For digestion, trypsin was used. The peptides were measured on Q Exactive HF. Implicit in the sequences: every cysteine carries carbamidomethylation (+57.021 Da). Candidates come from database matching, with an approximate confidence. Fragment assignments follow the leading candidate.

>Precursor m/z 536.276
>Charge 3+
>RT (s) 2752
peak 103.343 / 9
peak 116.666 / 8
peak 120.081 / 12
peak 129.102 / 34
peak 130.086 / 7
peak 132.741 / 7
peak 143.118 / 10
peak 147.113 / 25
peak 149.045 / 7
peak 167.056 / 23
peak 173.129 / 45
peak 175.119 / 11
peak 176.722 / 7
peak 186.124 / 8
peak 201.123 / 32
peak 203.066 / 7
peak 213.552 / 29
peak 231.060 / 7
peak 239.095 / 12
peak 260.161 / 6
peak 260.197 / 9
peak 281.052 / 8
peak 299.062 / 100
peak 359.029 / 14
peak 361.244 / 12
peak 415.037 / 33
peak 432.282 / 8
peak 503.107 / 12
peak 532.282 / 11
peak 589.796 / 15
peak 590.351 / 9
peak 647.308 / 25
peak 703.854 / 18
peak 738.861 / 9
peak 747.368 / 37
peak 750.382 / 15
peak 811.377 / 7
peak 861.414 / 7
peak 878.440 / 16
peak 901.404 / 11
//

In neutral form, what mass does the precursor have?
By the relation M = (m/z − 1.00728) × 3, M is 1605.806 Da.

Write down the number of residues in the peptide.
Residues: 15.

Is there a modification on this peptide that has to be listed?
Yes, deamidation on N5.

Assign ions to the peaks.
m/z 147.113: y_1 +K
m/z 260.197: y_2 +L
m/z 361.244: y_3 +T
m/z 432.282: y_4 +A
m/z 590.351: y_6 +SA
m/z 750.382: y_7 +C
m/z 878.440: y_8 +Q
m/z 532.282: y_10++ +GK
m/z 589.796: y_11++ +N(deam)
m/z 647.308: y_12++ +D
m/z 703.854: y_13++ +L
m/z 747.368: y_14++ +S
m/z 201.123: b_2 +IS
m/z 129.102: y_1-H2O
m/z 130.086: y_1-NH3
m/z 861.414: y_8-NH3
m/z 738.861: y_14-NH3++
m/z 173.129: a_2
m/z 186.124: internal GK
m/z 203.066: internal DN(deam)-CO
m/z 231.060: internal DN(deam)

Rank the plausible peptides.
ISLDN(deam)GKQCSAATLK
Est. probability: 99%

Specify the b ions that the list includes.
b2.

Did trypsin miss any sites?
1: after K7.

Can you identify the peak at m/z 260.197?
m/z 260.197 is labelled y_2, which refers to the last 2 residues (LK), charge 1+.